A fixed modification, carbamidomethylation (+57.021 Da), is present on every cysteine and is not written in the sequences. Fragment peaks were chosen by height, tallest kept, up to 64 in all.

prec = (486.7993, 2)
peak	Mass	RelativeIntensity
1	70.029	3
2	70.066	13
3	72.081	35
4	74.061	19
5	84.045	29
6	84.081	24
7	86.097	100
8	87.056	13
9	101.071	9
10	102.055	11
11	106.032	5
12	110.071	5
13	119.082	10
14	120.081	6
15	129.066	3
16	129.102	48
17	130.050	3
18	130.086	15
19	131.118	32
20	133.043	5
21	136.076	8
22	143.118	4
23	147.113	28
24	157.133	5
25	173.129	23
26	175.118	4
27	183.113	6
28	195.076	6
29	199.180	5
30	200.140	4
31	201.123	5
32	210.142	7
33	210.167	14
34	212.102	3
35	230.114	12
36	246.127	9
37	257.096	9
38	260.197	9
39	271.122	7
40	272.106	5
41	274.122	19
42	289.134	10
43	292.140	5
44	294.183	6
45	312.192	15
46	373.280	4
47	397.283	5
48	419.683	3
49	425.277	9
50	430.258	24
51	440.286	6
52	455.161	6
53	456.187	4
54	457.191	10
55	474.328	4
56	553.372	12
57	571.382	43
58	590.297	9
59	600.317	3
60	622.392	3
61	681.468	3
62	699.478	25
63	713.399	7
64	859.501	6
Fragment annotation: {"70.066": "immonium P", "74.061": "immonium T", "84.081": "immonium K-NH3", "86.097": "immonium L/I", "129.102": "y1-H2O+", "130.086": "y1-NH3+", "133.043": "immonium C(cam)", "147.113": "y1+", "246.127": "a2+", "260.197": "y2+", "274.122": "b2+", "289.134": "int CK", "294.183": "int PTL-H2O", "312.192": "int PTL", "373.280": "y3+", "425.277": "int PTLI", "430.258": "y7++", "440.286": "int KPTL", "474.328": "y4+", "553.372": "y5-H2O+", "571.382": "y5+", "600.317": "b5+", "681.468": "y6-H2O+", "699.478": "y6+", "713.399": "b6+", "859.501": "y7+"}
Ranking:
1. LCKPTLIK | 0.99
Monoisotopic mass: 971.5838 Da; Precursor error: +0.3 ppm; Explained intensity: 58%; Bonds covered: 7 of 7; Order not fixed by the main ion series: none

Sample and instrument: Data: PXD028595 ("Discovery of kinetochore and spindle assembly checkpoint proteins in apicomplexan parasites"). The sample comes from Plasmodium berghei anka. Conditions of this sample: strain: ANKA; extract: immunoprecipitation (on-bead digest). Recorded on Q Exactive HF.